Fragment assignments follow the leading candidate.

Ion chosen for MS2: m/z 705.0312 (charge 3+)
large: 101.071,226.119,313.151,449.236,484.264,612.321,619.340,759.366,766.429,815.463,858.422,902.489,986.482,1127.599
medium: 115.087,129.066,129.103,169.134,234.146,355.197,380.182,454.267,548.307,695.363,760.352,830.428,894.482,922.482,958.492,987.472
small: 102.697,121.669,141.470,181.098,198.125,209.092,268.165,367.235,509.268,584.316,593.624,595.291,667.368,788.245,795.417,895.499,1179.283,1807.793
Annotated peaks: 101.071 Imm-Q, 129.103 y1-H2O+, 198.125 internal QP-CO, 226.119 internal QP, 234.146 y2+, 268.165 internal PVA, 313.151 internal PQS, 355.197 internal SPVA, 367.235 internal PVAV, 380.182 b6++, 449.236 y4+, 454.267 internal PVAVS, 484.264 b4+, 509.268 internal PQSPV, 548.307 y5+, 595.291 b5-NH3+, 612.321 b5+, 619.340 y6+, 695.363 b6-CH4SO+, 759.366 b6+, 815.463 y8+, 830.428 a7+, 858.422 b7+, 902.489 y9+, 922.482 b8-CH4SO+, 958.492 a8+, 986.482 b8+, 1127.599 y11+
Call: RQAQQM[Oxidation]VQPQSPVAVSQSK
Posterior probability: 99%
Elemental formula: C87H149N29O30S
Calculated monoisotopic mass: 2112.0746 Da
Precursor error: -1.3 ppm
Explained intensity: 77%
Backbone bonds with an ion: 11 of 18
Neutral mass: 2112.072 Da
Residues whose order the peaks leave open: R1-Q4, P9-Q10, P12-V13, S16-Q17, S18-K19

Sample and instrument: Biological source: Homo sapiens. Sample conditions: strain: normal human dermal fibroblasts; material: culture supernatant (secreted proteins); treatment: interleukin-1beta + dexamethasone; method: shotgun proteomics, Q Exactive. The digest was prepared with trypsin. Dissociation method: HCD.